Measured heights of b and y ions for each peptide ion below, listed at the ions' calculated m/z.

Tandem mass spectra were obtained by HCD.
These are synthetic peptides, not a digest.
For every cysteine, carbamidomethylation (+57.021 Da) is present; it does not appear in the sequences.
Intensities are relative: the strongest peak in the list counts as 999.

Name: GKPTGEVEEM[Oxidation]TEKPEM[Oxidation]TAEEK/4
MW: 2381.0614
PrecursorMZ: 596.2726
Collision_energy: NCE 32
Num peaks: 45
147.113 179 y1
186.124 722 b2
203.103 48 y3++
276.155 399 y2
283.176 19 b3
285.648 41 b6++
335.182 47 b7++
362.663 26 y6++
384.224 52 b4
399.703 42 b8++
405.198 114 y3
436.871 26 y11+++
441.246 64 b5
464.225 39 b9++
475.710 202 y8++
476.235 177 y4
485.883 31 y12+++
528.897 30 y13+++
537.742 50 b10++
539.758 471 y9++
570.288 816 b6
577.283 224 y5
588.266 17 b11++
604.279 241 y10++
654.803 999 y11++
669.357 545 b7
724.318 148 y6
728.321 629 y12++
732.989 190 y19+++
792.842 494 y13++
798.399 348 b8
829.883 25 b15++
853.361 54 y7
857.363 250 y14++
906.898 57 y15++
927.442 156 b9
950.414 777 y8
953.924 12 b17++
971.419 12 y16++
999.930 71 y17++
1050.453 83 y18++
1074.477 14 b10
1078.509 124 y9
1207.551 22 y10
1308.599 25 y11

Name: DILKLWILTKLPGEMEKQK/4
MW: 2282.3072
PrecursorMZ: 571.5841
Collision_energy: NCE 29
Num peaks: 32
147.113 187 y1
229.118 384 b2
266.658 34 y4++
332.178 148 y5++
342.202 74 b3
385.234 37 b6++
403.266 66 y3
430.236 65 y11+++
467.931 205 y12+++
470.297 39 b4
473.737 362 y8++
505.625 96 y13+++
530.279 116 y9++
532.309 99 y4
567.652 46 y14+++
583.381 117 b5
594.326 237 y10++
605.346 45 y15+++
644.850 538 y11++
648.045 211 y16+++
663.349 128 y5
685.739 999 y17+++
701.392 862 y12++
757.934 265 y13++
769.461 383 b6
810.990 81 b14++
850.974 69 y14++
882.545 204 b7
907.516 128 y15++
946.466 370 y8
995.629 40 b8
1059.550 63 y9

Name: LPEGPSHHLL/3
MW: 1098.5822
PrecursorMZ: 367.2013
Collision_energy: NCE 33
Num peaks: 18
132.102 548 y1
211.144 111 b2
245.186 359 y2
260.156 45 y4++
352.198 280 y6++
380.709 308 y7++
382.245 999 y3
397.208 113 b4
428.209 210 b8++
445.230 53 y8++
493.756 105 y9++
494.261 55 b5
519.304 340 y4
703.389 203 y6
718.352 131 b7
760.410 659 y7
855.411 33 b8
889.453 266 y8

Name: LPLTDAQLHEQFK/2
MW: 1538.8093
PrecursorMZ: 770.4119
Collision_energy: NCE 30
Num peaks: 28
147.113 123 y1
211.144 572 b2
294.181 198 y2
324.228 88 b3
422.240 92 y3
425.276 63 b4
500.764 22 y8++
540.303 80 b5
551.282 172 y4
558.278 20 y9++
559.796 19 b10++
608.801 208 y10++
611.340 26 b6
623.825 87 b11++
665.344 168 y11++
688.341 311 y5
713.870 999 y12++
739.398 98 b7
801.425 191 y6
929.484 83 y7
989.541 62 b9
1000.521 297 y8
1115.548 280 y9
1118.584 78 b10
1216.596 564 y10
1246.643 26 b11
1329.680 350 y11
1426.733 32 y12

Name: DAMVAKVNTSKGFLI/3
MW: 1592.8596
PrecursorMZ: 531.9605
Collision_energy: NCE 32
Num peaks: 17
132.102 999 y1
187.071 892 b2
245.186 318 y2
318.112 497 b3
415.215 114 b8++
417.180 97 b4
553.832 378 y10++
577.371 85 y5
589.351 772 y11++
638.885 753 y12++
664.403 165 y6
704.405 547 y13++
765.451 177 y7
879.493 284 y8
978.562 216 y9
1106.657 70 y10
1177.694 33 y11

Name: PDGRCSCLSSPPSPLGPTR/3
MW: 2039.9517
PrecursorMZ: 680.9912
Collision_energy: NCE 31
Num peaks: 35
175.119 39 y1
213.087 33 b2
270.108 8 b3
320.692 101 y6++
364.208 17 y7++
373.219 17 y3
412.735 96 y8++
417.155 114 b7++
426.210 9 b4
430.241 68 y4
461.261 999 y9++
473.697 76 b8++
504.777 16 y10++
517.213 84 b9++
543.325 31 y5
560.729 60 b10++
586.240 10 b5
609.255 31 b11++
640.378 201 y6
657.782 9 b12++
673.272 9 b6
701.298 9 b13++
727.410 111 y7
824.462 571 y8
833.303 30 b7
886.433 12 y16++
914.943 19 y17++
921.515 375 y9
946.387 46 b8
972.457 36 y18++
1008.547 80 y10
1033.419 62 b9
1095.579 78 y11
1120.451 201 b10
1401.589 10 b13

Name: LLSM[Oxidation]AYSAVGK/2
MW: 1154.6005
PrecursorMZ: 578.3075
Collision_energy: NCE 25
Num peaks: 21
147.113 24 y1
204.134 210 y2
227.175 481 b2
303.203 52 y3
314.207 87 b3
374.240 40 y4
421.707 41 y8++
461.243 23 b4
461.272 102 y5
465.223 678 y9++
521.766 195 y10++
532.280 41 b5
624.335 189 y6
695.372 279 y7
782.375 7 b7
842.408 134 y8
853.412 22 b8
929.440 999 y9
952.481 33 b9
1009.502 4 b10
1042.524 62 y10

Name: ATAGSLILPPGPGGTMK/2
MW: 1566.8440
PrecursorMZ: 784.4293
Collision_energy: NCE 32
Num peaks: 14
147.113 35 y1
173.092 24 b2
301.151 18 b4
388.183 18 b5
421.215 20 y9++
501.267 67 b6
590.297 51 y6
614.351 65 b7
647.318 122 y7
744.371 155 y8
841.424 999 y9
954.508 210 y10
1067.592 61 y11
1180.676 17 y12

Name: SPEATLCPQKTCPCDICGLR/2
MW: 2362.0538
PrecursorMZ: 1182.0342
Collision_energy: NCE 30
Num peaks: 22
175.119 310 y1
185.092 87 b2
314.135 259 b3
345.224 79 y3
385.172 182 b4
486.219 408 b5
505.255 95 y4
599.304 303 b6
618.339 871 y5
759.334 321 b7
802.871 301 y13++
882.886 375 y14++
939.428 218 y15++
989.952 187 y16++
990.450 901 y8
1025.470 302 y17++
1150.480 427 y9
1251.528 602 y10
1373.619 82 b12
1379.623 232 y11
1604.734 999 y13
1764.765 213 y14

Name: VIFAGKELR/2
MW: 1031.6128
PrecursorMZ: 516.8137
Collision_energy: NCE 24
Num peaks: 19
175.119 28 y1
213.160 322 b2
288.203 166 y2
301.685 10 y5++
337.203 27 y6++
360.228 110 b3
410.737 999 y7++
417.246 39 y3
431.265 47 b4
467.279 238 y8++
488.287 14 b5
545.341 33 y4
602.362 253 y5
616.382 13 b6
673.399 241 y6
745.424 91 b7
820.468 689 y7
858.508 9 b8
933.552 15 y8